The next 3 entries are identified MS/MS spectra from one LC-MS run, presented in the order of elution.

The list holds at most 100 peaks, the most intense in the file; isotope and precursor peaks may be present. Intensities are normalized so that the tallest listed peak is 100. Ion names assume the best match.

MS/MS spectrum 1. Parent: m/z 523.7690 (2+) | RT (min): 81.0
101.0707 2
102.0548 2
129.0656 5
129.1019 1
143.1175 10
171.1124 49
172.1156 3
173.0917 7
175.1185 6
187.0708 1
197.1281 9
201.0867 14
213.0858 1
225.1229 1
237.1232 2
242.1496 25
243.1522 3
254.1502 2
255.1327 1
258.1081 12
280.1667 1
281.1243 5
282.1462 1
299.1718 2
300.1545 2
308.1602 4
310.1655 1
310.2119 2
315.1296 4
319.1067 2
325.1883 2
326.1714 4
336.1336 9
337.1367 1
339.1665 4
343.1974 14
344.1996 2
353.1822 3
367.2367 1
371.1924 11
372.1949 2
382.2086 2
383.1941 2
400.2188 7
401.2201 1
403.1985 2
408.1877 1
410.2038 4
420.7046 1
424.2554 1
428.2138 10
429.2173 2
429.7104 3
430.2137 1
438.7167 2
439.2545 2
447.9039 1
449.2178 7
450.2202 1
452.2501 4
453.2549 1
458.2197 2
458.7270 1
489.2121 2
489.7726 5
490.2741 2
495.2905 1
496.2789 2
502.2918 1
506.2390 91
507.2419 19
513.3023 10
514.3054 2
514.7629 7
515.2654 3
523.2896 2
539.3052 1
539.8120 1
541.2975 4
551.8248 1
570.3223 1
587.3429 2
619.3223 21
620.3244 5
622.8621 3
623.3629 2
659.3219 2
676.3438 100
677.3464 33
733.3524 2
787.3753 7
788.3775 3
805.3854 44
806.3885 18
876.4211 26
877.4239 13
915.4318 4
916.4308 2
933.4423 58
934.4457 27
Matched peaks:
m/z 101.07: internal GA-CO
m/z 102.05: immonium E
m/z 129.07: internal GA
m/z 143.12: a2+
m/z 171.11: b2+
m/z 172.12: b2+ M+1
m/z 173.09: internal AE-CO
m/z 175.12: y1+
m/z 187.07: internal EG
m/z 201.09: internal AE
m/z 242.15: b3+
m/z 243.15: b3+ M+1
m/z 258.11: internal GAE
m/z 282.15: internal EGI-H2O
m/z 300.15: internal EGI
m/z 310.17: y5++
m/z 315.13: internal GAEG
m/z 319.11: y2-NH3+
m/z 336.13: y2+
m/z 337.14: y2+ M+1
m/z 343.20: a4+
m/z 344.20: a4+ M+1
m/z 353.18: b4-H2O+
m/z 371.19: b4+
m/z 372.19: b4+ M+1
m/z 400.22: a5+
m/z 401.22: a5+ M+1
m/z 403.20: y7++
m/z 410.20: b5-H2O+
m/z 428.21: b5+
m/z 429.22: b5+ M+1
m/z 429.71: y8-H2O++
m/z 430.21: y8-H2O++ M+1
m/z 438.72: y8++
m/z 449.22: y3+
m/z 450.22: y3+ M+1
m/z 458.22: y9-H2O++
m/z 489.21: y4-NH3+
m/z 506.24: y4+
m/z 507.24: y4+ M+1
m/z 513.30: a6+
m/z 514.31: a6+ M+1
m/z 514.76: precursor-H2O++
m/z 515.27: precursor-H2O++ M+1
m/z 541.30: b6+
m/z 619.32: y5+
m/z 620.32: y5+ M+1
m/z 659.32: y6-NH3+
m/z 676.34: y6+
m/z 677.35: y6+ M+1
m/z 787.38: y7-H2O+
m/z 788.38: y7-H2O+ M+1
m/z 805.39: y7+
m/z 806.39: y7+ M+1
m/z 876.42: y8+
m/z 877.42: y8+ M+1
m/z 915.43: y9-H2O+
m/z 916.43: y9-H2O+ M+1
m/z 933.44: y9+
m/z 934.45: y9+ M+1
Top candidate: LGAEGIGLC[+58.0055]R 90%

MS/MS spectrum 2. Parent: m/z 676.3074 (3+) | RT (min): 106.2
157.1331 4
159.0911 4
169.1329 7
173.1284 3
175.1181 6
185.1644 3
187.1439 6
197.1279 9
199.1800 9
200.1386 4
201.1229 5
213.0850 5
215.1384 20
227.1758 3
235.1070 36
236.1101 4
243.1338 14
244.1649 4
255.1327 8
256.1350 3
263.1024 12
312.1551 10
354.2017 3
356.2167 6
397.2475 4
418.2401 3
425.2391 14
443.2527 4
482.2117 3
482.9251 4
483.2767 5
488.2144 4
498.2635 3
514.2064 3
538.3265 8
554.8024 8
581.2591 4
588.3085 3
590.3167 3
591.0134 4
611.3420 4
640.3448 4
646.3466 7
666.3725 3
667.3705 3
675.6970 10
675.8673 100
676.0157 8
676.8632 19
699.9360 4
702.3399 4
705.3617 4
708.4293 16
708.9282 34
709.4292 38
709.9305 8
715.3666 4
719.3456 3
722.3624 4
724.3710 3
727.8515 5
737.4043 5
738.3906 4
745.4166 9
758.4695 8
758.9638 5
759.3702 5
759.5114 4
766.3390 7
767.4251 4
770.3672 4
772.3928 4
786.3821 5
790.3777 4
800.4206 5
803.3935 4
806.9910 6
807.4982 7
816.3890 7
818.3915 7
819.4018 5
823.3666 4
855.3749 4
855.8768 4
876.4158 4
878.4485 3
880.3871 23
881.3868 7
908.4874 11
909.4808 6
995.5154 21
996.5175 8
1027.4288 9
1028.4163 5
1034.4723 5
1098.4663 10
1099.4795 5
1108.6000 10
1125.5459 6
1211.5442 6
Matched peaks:
m/z 200.14: y2-H2O+
m/z 201.12: y2-NH3+
m/z 235.11: a2+
m/z 236.11: a2+ M+1
m/z 263.10: b2+
m/z 312.16: internal PDV
m/z 425.24: internal PDVI
m/z 514.21: y11++
m/z 538.33: internal PDVII
m/z 702.34: y8-CH4SO+
m/z 759.37: y9-CH4SO+
m/z 766.34: y8+
m/z 816.39: b7+
m/z 818.39: y17++
m/z 823.37: y9+
m/z 880.39: y10+
m/z 881.39: y10+ M+1
m/z 1027.43: y11+
m/z 1098.47: y12+
m/z 1211.54: y13+
Top candidate: DFEPDVIIAM[Oxidation]GGGSAM[Oxidation]DAAK 90%

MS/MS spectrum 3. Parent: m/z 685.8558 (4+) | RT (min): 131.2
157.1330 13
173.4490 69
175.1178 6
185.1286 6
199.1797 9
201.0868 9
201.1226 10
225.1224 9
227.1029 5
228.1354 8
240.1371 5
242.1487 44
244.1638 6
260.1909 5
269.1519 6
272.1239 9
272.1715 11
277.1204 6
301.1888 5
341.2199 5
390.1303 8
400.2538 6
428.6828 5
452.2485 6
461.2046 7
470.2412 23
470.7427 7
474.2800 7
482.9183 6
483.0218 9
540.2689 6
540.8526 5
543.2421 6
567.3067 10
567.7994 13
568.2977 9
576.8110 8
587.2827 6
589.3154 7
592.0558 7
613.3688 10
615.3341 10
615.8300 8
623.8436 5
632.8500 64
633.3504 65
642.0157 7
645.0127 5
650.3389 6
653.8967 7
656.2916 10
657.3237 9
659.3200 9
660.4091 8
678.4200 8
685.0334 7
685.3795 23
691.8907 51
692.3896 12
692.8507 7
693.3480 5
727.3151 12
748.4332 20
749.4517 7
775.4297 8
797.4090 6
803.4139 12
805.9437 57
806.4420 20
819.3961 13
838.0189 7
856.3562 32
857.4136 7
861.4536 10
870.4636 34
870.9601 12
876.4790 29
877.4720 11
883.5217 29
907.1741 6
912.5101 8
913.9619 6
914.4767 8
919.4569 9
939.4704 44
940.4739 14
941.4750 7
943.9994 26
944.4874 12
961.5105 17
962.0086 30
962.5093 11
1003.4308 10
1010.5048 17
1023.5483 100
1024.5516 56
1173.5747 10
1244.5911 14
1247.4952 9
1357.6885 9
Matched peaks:
m/z 157.13: a2+
m/z 185.13: b2+
m/z 470.24: y8++
m/z 470.74: y8++ M+1
m/z 587.28: y10++
m/z 819.40: b8+
m/z 939.47: y8+
m/z 940.47: y8+ M+1
m/z 941.48: y8+ M+2
m/z 961.51: y18++
m/z 962.01: y18++ M+1
m/z 962.51: y18++ M+2
m/z 1010.50: y9+
m/z 1173.57: y10+
m/z 1244.59: y11+
m/z 1357.69: y12+
Top candidate: AIAEAEAYPGPSLIIAYAPC[+58.0055]INHGIK 90%
Probably mixed in: AHQFGDAEFEDISDRVAQLALQGPK, 4+, precursor 686.34. Ions: y2+ 244.16, y3+ 301.19, y6+ 613.37, b7+ 727.32, b8+ 856.36, b9+ 1003.43, b11+ 1247.50

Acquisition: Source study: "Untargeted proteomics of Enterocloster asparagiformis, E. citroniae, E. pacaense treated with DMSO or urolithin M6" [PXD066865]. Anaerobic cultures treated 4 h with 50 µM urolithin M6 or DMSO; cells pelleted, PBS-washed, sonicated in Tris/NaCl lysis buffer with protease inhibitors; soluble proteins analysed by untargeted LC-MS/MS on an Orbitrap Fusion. Recorded for this sample: material: cell lysate; treatment: vehicle (DMSO); time: 4 h. Digestion enzyme: trypsin. Spectrometer: Orbitrap Fusion.